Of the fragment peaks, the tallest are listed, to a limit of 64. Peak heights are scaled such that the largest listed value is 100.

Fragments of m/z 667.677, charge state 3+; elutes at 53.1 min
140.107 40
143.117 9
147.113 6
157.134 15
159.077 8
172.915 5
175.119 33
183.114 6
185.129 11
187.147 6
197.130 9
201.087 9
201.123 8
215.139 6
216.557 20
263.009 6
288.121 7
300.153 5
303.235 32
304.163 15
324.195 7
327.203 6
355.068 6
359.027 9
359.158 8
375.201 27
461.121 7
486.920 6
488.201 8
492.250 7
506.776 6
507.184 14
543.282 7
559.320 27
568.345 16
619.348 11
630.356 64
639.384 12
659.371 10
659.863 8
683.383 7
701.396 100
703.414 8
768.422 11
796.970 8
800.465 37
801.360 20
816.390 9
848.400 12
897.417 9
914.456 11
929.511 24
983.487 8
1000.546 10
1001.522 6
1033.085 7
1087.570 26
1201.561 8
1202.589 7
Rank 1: LAETQEEISAEVAAK[+56.0262]AER
Certainty: 90%
Could also be: none found
PTMs: propionylation on K15
Chemical formula: C84H141N23O33
Explained intensity: 61%
Cleavages seen: 13 of 17
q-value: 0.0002
From protein: Putative RNA-binding protein Luc7-like 2 (LUC7L2, Q9Y383)
Protein positions: 108-125
Taxon: Homo sapiens
Observed mass: 2000.009 Da
Order not fixed by the main ion series: L1-A2, E3-Q5
Annotation: 157.13 a2 | 159.08 SA internal | 175.12 y1 | 183.11 IS-H2O internal | 185.13 b2 | 201.09 AE internal | 201.12 IS internal | 288.12 SAE internal | 304.16 y2 | 327.20 AAK[+56.0262] internal | 359.16 ETQ internal | 375.20 y3 | 488.20 ETQE internal | 543.28 b5 | 559.32 y4 | 630.36 y5 | 683.38 y6-H2O | 701.40 y6 | 800.47 y7 | 801.36 b7 | 897.42 b8-NH3 | 914.46 b8 | 929.51 y8 | 983.49 b9-H2O | 1000.55 y9 | 1087.57 y10 | 1201.56 b11

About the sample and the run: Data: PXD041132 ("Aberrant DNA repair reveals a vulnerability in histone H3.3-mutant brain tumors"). The analysed material came from Homo sapiens. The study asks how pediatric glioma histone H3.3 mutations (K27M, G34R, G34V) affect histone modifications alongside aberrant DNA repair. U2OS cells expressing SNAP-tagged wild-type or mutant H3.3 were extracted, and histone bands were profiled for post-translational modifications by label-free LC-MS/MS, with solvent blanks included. The sample: run type: blank. Protein digestion was performed with trypsin. The fragmentation method was HCD, and the measurements were made on Q Exactive HF.